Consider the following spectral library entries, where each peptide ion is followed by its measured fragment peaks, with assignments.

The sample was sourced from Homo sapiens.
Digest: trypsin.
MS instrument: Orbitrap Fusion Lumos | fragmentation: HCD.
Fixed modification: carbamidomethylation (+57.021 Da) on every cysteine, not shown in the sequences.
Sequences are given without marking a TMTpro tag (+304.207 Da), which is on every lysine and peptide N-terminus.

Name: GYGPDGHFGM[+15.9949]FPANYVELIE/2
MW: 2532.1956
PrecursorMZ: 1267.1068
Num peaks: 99
112.001 1
135.721 1
135.989 1
138.055 1
143.900 1
152.670 1
173.181 1
178.399 2
178.402 12
178.409 100
188.584 1
188.981 1
197.725 1
199.782 1
212.145 1
217.737 1
217.763 1
230.170 1
235.334 1
266.835 1
283.139 4
288.661 1
301.222 1
314.181 1
314.922 1
342.205 1
362.236 3 b1
389.413 1
418.209 2
446.204 4
457.742 1
460.149 1
474.609 1
480.749 1
494.671 1
494.745 3
502.290 1
525.299 4 b2
528.244 2
545.270 2
568.779 2
582.319 2 b3
596.789 2
638.310 3
670.307 6 b10++
670.808 7 b10++ isotope
674.315 2
698.344 2
711.843 2
712.343 3
729.844 4
730.347 4
739.842 2
743.841 8 b11++
748.128 1
794.400 10 b5
796.386 2
805.385 2
827.888 1 b13++
828.386 2 b13++ isotope
851.421 2 b6
852.906 2
853.411 8
870.739 1
884.908 3 b14++
885.409 12
917.739 1
920.446 2
920.943 4
929.409 2
929.469 2
934.443 3
934.941 8
952.941 2
957.937 2
960.487 3 a7
961.965 2
966.438 3 b15++
966.941 11
970.482 2
984.476 3
988.481 9 b7
1002.476 2
1016.476 6
1048.492 3
1048.997 14
1072.484 2
1080.997 7
1107.553 2 a8
1135.548 3 b8
1136.550 4 b8 isotope
1192.572 2 b9
1275.608 3 b10-CH4SO
1339.608 2 b10
1340.609 4
1423.678 3
1459.684 2
1487.669 2
1821.701 6
How sure: confident